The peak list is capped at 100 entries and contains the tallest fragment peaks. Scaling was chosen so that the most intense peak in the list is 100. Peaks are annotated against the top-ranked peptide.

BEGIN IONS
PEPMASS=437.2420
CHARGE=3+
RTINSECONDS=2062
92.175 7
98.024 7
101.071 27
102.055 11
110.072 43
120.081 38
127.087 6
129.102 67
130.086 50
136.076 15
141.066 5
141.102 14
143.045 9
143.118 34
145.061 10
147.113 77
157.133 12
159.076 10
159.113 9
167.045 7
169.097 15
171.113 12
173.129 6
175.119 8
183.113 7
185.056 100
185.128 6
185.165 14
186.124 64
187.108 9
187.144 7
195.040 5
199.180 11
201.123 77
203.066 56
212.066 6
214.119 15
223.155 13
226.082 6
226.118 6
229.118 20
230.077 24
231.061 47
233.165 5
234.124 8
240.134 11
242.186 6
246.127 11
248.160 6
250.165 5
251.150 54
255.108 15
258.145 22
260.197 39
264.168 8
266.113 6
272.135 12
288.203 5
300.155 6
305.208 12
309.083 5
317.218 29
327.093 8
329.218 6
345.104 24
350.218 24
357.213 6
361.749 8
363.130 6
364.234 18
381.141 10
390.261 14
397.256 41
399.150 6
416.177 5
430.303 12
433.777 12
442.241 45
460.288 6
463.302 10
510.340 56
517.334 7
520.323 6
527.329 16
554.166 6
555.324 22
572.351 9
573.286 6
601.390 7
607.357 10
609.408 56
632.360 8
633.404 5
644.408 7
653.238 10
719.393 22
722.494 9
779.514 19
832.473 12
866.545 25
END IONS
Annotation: y_1 147.113 | y_1-H2O 129.102 | y_5 609.408 | y_4 510.340 | a_2 203.066 | y_1-NH3 130.086 | b_2 231.061 | imm(H) 110.072 | y_3 397.256 | y_2 260.197 | y_8 866.545 | internal VLH 350.218 | b_3 345.104 | internal SGL 258.145 | y_7 779.514 | internal LHL 364.234 | y_7++ 390.261 | y_8++ 433.777 | y_5++ 305.208 | internal SGL-H2O 240.134 | internal LVLH 463.302 | y_6 722.494 | b_3-H2O 327.093 | y_6++ 361.749 | y_2-H2O 242.186 | internal VSGL 357.213 | internal DNVS 416.177
Putative peptide: DDNVSGLVLHLK (high)
Mods: none | Molecular formula: C57H96N16O19 | Calculated monoisotopic mass: 1308.7038 Da | Precursor mass error: +0.3 ppm | Matched intensity: 42% | Cleavages seen: 10 of 11 | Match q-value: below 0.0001 | Protein's organism: Aliivibrio salmonicida | Order not fixed by the main ion series: none
Apparently also in the isolation window: DRLGLQDILSDEKIK/4 at m/z 436.50, with b_2 272.135 | b_4 442.241 | y_4 517.334 | b_5 555.324 | y_5 632.360 | y_6 719.393 | y_7 832.473

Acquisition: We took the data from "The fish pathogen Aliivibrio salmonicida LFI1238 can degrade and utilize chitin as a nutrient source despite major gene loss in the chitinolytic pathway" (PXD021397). The origin of the sample is Aliivibrio salmonicida LFI1238. Sample details: strain: LFI1238; medium: minimal medium with 1% beta-chitin as sole carbon source; time: mid-exponential phase. Proteins were subjected to digestion with trypsin. The peptide ions were fragmented by HCD; the mass spectrometer was Q Exactive.